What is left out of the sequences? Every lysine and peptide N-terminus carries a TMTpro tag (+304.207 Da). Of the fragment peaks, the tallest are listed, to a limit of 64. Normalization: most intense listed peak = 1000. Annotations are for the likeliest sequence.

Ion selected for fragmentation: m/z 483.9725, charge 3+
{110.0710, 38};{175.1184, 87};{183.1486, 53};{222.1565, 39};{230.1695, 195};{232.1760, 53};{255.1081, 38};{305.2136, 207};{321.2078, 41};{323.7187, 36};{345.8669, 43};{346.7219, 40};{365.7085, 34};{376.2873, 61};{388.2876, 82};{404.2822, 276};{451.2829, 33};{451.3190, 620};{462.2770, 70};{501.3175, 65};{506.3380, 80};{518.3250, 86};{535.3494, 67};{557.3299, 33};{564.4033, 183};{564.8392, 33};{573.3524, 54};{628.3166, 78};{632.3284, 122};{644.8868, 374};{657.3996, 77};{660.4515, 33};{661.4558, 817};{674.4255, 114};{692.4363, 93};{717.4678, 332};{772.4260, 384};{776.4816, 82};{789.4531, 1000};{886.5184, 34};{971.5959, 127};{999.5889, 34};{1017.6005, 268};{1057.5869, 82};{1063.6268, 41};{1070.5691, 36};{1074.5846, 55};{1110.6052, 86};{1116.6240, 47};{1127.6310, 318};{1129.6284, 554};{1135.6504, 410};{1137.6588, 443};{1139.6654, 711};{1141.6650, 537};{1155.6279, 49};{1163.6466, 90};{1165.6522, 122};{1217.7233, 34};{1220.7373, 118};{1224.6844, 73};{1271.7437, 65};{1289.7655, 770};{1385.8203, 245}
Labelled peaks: 305.21: intact tag, 376.29: a1+, 404.28: b1+, 451.32: y1+, 518.33: b2+, 564.40: y2+, 657.40: b3-NH3+, 661.46: y3+, 674.43: b3+, 772.43: b4-NH3+, 776.48: y4+, 789.45: b4+, 971.60: a6+, 999.59: b6+
Candidate sequences:
  VNRDPIK	very high
PTMs: only the fixed ones
Monoisotopic mass: 1448.8960 Da
Error: -0.3 ppm
Matched intensity: 35%
Cleavages seen: 6 of 6
Protein: Titin (Ttn, A2ASS6)
Protein's organism: Mus musculus
Observed mass: 1448.896 Da
Stretches of unproven order: none

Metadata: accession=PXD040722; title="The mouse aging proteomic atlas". The sample was obtained from Mus musculus. Peptides were produced with trypsin as the protease. Source instrument: Orbitrap Fusion Lumos.